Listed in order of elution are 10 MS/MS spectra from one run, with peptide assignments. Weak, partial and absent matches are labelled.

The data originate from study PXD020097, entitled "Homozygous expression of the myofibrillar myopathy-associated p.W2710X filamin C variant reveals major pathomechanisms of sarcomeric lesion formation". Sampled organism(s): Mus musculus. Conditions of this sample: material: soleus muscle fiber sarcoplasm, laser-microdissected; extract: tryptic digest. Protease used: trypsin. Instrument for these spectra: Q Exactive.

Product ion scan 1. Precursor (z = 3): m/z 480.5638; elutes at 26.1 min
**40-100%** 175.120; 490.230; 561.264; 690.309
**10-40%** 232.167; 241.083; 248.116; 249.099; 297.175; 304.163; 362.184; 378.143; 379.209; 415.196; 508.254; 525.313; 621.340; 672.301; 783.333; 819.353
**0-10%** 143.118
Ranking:
1. IQHELEEAE(cam)ER | 35%
2. LQHELEEAE(cam)ER | 35%
3. something else | 30%
Leucine and isoleucine cannot be told apart here.
Interpreted peaks under the best match:
m/z 175.12: y1
m/z 304.16: y2
m/z 362.18: b3-NH3
m/z 379.21: b3
m/z 490.23: y3
m/z 508.25: b4
m/z 561.26: y4
m/z 621.34: b5
m/z 672.30: y5-H2O
m/z 690.31: y5
m/z 819.35: y6

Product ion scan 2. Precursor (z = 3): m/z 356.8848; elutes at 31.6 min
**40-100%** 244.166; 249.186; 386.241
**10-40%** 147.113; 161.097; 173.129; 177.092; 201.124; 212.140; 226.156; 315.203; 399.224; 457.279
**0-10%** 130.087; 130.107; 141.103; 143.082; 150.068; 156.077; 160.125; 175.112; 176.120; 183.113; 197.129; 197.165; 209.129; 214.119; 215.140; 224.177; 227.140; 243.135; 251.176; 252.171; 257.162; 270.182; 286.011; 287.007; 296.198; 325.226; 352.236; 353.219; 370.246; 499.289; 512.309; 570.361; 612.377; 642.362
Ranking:
1. (cam)-AKLELAAAPK | 65%
2. AK(cam)LELAAAPK | 5%
3. something else | 30%
The site of the modification is ambiguous.
Interpreted peaks under the best match:
m/z 130.09: y1-NH3
m/z 143.08: int(AA)
m/z 147.11: y1
m/z 214.12: int(AAA)
m/z 215.14: int(LE-CO)
m/z 226.16: y2-H2O
m/z 227.14: y2-NH3
m/z 243.14: int(LE)
m/z 244.17: y2
m/z 257.16: b2
m/z 315.20: y3
m/z 352.24: b3-H2O
m/z 353.22: b3-NH3
m/z 370.25: b3
m/z 386.24: y4
m/z 457.28: y5
m/z 499.29: b4
m/z 570.36: y6
m/z 612.38: b5

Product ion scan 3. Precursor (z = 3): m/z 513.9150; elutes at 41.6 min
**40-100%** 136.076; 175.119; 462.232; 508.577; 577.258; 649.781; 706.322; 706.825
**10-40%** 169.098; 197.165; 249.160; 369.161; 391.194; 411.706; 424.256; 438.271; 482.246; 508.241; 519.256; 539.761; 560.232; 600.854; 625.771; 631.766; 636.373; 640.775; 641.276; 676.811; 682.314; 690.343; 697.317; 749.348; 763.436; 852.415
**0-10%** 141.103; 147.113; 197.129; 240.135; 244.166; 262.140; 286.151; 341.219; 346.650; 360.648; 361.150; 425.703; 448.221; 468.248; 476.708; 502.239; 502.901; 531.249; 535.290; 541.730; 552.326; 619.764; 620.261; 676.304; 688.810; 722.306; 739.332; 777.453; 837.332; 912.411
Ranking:
1. KIAEQELLDASER + a calcium ion in place of two protons (+37.947 Da) (site open) | 90%
Interpreted peaks:
m/z 175.12: y1
m/z 286.15: y2-H2O
m/z 360.65: b6-NH3++
m/z 369.16: b6++
m/z 391.19: y3
m/z 425.70: b7++
m/z 462.23: y4
m/z 482.25: b8++
m/z 508.24: prec-NH3+++
m/z 508.58: prec-NH3+++ 13C
m/z 531.25: b9-NH3++
m/z 539.76: b9++
m/z 560.23: y5-NH3
m/z 577.26: y5
m/z 640.78: y11-H2O++
m/z 641.28: y11-H2O++ 13C
m/z 649.78: y11++
m/z 690.34: y6
m/z 697.32: y12-H2O++
m/z 706.32: y12++
m/z 706.83: y12++ 13C

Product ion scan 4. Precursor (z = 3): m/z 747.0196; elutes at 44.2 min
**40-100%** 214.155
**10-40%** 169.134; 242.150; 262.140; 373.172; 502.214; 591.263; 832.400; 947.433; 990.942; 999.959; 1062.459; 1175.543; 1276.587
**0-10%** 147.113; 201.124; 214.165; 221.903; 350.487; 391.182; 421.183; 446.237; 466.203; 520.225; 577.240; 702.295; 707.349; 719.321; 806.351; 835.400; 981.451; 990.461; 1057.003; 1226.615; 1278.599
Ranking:
1. (cam)-ALQEAHQQTLDDLQAEEDK | 75%
2. something else | 25%
Interpreted peaks:
m/z 147.11: y1
m/z 214.16: a2
m/z 242.15: b2
m/z 262.14: y2
m/z 373.17: y3-H2O
m/z 391.18: y3
m/z 466.20: int(QEAH)
m/z 502.21: y4-H2O
m/z 520.23: y4
m/z 591.26: y5
m/z 702.30: y6-NH3
m/z 707.35: b6
m/z 719.32: y6
m/z 832.40: y7
m/z 835.40: b7
m/z 947.43: y8
m/z 990.94: y17-NH3++
m/z 1062.46: y9
m/z 1175.54: y10
m/z 1276.59: y11

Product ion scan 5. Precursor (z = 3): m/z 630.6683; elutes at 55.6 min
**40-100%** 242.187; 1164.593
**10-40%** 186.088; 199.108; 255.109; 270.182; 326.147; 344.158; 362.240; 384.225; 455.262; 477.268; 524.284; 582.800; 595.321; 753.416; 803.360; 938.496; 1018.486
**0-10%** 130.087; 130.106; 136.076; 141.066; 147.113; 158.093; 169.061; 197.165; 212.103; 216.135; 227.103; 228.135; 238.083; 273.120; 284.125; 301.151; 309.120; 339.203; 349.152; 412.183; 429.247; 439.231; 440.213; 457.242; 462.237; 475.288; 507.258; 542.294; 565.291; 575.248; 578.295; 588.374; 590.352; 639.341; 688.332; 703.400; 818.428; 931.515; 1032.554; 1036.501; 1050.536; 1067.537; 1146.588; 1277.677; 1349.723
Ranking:
1. (cam)-VLNASAIPEGQYIDSKK | 75%
2. something else | 25%
Interpreted peaks:
m/z 130.09: y1-NH3
m/z 136.08: immonium Y
m/z 147.11: y1
m/z 158.09: int(NA-CO)
m/z 186.09: int(NA)
m/z 199.11: int(PE-CO)
m/z 216.14: int(SK)
m/z 227.10: int(PE)
m/z 228.14: int(LN)
m/z 242.19: a2
m/z 255.11: int(NAS-H2O)
m/z 270.18: b2
m/z 273.12: int(NAS)
m/z 284.13: int(PEG)
m/z 344.16: int(NASA)
m/z 349.15: int(GQY)
m/z 362.24: y3
m/z 384.23: b3
m/z 412.18: int(PEGQ)
m/z 455.26: b4
m/z 462.24: int(GQYI)
m/z 477.27: y4
m/z 524.28: b5-H2O
m/z 542.29: b5
m/z 575.25: int(PEGQY)
m/z 582.80: y10++
m/z 590.35: y5
m/z 595.32: b6-H2O
m/z 639.34: y11++
m/z 688.33: int(PEGQYI)
m/z 753.42: y6
m/z 938.50: y8
m/z 1067.54: y9
m/z 1146.59: y10-H2O
m/z 1164.59: y10
m/z 1277.68: y11

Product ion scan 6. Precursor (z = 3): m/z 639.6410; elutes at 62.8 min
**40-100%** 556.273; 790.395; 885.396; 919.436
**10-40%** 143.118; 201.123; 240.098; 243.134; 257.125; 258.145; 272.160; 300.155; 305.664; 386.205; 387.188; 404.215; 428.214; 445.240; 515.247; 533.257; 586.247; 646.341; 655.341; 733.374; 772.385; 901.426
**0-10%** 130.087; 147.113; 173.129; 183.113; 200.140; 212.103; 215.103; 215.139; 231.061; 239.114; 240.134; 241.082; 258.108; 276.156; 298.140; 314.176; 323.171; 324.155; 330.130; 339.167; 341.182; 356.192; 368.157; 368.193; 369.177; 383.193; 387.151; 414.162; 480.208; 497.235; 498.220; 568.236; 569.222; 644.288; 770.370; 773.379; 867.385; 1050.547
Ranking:
1. (cam)-LEQQVDDLEGSLEQEK | 75%
2. something else | 25%
Interpreted peaks:
m/z 130.09: y1-NH3
m/z 143.12: a1
m/z 147.11: y1
m/z 173.13: int(SL-CO)
m/z 183.11: int(SL-H2O)
m/z 201.12: int(SL)
m/z 215.10: int(VD)
m/z 215.14: int(LE-CO)
m/z 231.06: int(DD)
m/z 240.10: int(EQ-H2O)
m/z 243.13: int(LE)
m/z 257.13: int(QQ)
m/z 258.11: int(EQ)
m/z 258.15: y2-H2O
m/z 272.16: a2
m/z 276.16: y2
m/z 300.16: b2
m/z 330.13: int(VDD)
m/z 356.19: int(QQV)
m/z 386.21: y3-H2O
m/z 387.15: int(EQE)
m/z 387.19: y3-NH3
m/z 404.22: y3
m/z 428.21: b3
m/z 497.24: y13+++
m/z 515.25: y4-H2O
m/z 533.26: y4
m/z 556.27: b4
m/z 646.34: y5
m/z 655.34: b5
m/z 733.37: y6
m/z 770.37: b6
m/z 772.39: y7-H2O
m/z 790.40: y7
m/z 867.39: b7-H2O
m/z 885.40: b7
m/z 901.43: y8-H2O
m/z 919.44: y8

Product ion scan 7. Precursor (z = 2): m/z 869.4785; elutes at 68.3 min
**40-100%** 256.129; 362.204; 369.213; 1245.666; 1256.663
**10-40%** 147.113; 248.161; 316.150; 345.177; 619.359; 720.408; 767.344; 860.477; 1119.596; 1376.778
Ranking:
1. (fo)-VQLLHTQNTSLINTK | 90%
Interpreted peaks:
m/z 147.11: y1
m/z 248.16: y2
m/z 256.13: b2
m/z 345.18: y3-NH3
m/z 362.20: y3
m/z 369.21: b3
m/z 619.36: b5
m/z 720.41: b6
m/z 860.48: prec-H2O++
m/z 1119.60: y10
m/z 1245.67: b11-H2O
m/z 1256.66: y11

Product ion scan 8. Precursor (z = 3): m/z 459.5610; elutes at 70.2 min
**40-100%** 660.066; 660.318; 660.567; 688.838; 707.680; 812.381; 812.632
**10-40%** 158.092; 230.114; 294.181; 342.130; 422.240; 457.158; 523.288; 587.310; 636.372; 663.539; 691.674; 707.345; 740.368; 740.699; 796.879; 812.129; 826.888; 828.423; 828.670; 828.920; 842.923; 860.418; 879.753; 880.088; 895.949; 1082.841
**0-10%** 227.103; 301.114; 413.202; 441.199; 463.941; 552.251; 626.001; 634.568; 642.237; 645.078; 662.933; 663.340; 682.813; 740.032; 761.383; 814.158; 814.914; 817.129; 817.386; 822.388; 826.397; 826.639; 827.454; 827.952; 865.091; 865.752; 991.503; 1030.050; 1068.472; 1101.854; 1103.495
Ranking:
1. (cam)-GADPEDVITGAFK | 65%
2. GAD(cam)PEDVITGAFK | 5%
3. something else | 30%
The site of the modification is ambiguous.
Interpreted peaks under the best match:
m/z 158.09: a2
m/z 294.18: y2
m/z 301.11: b3
m/z 422.24: y4
m/z 523.29: y5
m/z 636.37: y6
m/z 642.24: b6
m/z 688.84: prec++

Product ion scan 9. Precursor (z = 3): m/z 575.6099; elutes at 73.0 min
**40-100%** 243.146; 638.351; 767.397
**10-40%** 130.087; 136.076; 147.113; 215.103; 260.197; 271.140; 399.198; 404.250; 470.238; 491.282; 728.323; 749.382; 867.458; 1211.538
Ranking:
1. (cam)-NVQAEEMVEFSSGLK | 75%
2. something else | 25%
Interpreted peaks:
m/z 130.09: y1-NH3
m/z 147.11: y1
m/z 243.15: a2
m/z 260.20: y2
m/z 271.14: b2
m/z 399.20: b3
m/z 404.25: y4
m/z 470.24: b4
m/z 491.28: y5
m/z 638.35: y6
m/z 728.32: b6
m/z 749.38: y7-H2O
m/z 767.40: y7

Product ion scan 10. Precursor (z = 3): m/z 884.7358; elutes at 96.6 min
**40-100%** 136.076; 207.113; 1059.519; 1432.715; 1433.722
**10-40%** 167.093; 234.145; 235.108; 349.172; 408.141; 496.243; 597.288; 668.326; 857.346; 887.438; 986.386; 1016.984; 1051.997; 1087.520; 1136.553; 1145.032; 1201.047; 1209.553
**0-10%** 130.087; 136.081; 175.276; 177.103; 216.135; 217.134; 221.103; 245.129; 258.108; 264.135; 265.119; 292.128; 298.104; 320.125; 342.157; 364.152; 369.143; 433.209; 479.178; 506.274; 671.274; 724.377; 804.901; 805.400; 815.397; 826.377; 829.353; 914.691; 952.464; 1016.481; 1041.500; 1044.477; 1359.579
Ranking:
1. AYEDAAEEFH(cam)PYIPFFATFDSK | 70%
2. something else | 30%
Interpreted peaks:
m/z 130.09: y1-NH3
m/z 136.08: immonium Y
m/z 207.11: a2
m/z 216.14: y2-H2O
m/z 217.13: int(PF-CO)
m/z 234.15: y2
m/z 235.11: b2
m/z 245.13: int(PF)
m/z 258.11: int(DAA)
m/z 342.16: int(FH(cam))
m/z 349.17: y3
m/z 364.15: b3
m/z 408.14: int(YED)
m/z 479.18: b4
m/z 496.24: y4
m/z 597.29: y5
m/z 668.33: y6
m/z 804.90: y13-H2O++
m/z 805.40: y13-H2O++ 13C
m/z 815.40: y7
m/z 887.44: y14++
m/z 1016.48: y16++
m/z 1016.98: y16++ 13C
m/z 1041.50: y9-H2O
m/z 1052.00: y17++
m/z 1059.52: y9
m/z 1087.52: y18++
m/z 1145.03: y19++
m/z 1209.55: y20++
m/z 1432.72: y12
m/z 1433.72: y12 13C